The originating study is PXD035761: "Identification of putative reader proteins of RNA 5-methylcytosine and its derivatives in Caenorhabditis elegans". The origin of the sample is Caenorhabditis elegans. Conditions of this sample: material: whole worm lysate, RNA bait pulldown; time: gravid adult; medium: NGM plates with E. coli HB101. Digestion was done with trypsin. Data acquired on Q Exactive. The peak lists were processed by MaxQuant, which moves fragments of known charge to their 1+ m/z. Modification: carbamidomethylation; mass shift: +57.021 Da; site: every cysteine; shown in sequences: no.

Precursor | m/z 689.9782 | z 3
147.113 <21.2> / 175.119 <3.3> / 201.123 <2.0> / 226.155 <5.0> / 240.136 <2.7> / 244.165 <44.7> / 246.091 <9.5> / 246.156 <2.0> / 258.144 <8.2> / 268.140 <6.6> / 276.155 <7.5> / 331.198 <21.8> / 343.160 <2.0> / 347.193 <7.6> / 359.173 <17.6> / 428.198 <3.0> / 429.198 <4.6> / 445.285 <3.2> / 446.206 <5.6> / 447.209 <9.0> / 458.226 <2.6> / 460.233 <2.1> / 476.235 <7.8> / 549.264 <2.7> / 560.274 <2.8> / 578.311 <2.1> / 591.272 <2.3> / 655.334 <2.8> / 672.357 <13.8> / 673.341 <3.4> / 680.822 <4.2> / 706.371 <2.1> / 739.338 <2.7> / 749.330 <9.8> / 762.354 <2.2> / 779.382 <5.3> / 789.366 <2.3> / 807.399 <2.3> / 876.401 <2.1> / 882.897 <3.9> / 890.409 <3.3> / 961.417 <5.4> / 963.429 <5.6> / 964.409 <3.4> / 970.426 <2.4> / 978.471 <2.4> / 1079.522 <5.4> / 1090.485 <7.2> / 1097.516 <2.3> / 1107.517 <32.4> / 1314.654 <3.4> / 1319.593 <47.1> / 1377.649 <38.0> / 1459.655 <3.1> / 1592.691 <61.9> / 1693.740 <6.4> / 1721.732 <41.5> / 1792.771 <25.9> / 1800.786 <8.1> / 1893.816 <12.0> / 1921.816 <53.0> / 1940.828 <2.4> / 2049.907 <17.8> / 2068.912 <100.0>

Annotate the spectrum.
y1	147.11
y2	276.16
y3	347.19
y4	476.24
y7	749.33
y9	961.42
y16	1800.79
b2	268.14
b6	779.38
b8	978.47
b9	1107.52
b11	1319.59
b13(2+)	739.34
b14	1592.69
b15	1721.73
b16	1792.77
b17	1921.82
y2-H2O	258.14
y4-H2O	458.23
y17-NH3(2+)	970.43
b6-NH3	762.35
b7-NH3	890.41
b9-NH3	1090.49
b13-H2O	1459.66
a9	1079.52
a15	1693.74
a17	1893.82

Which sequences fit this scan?
[-17.0265]-QRPREEQAEPDGTDEAEK
Estimated confidence: confident, 99%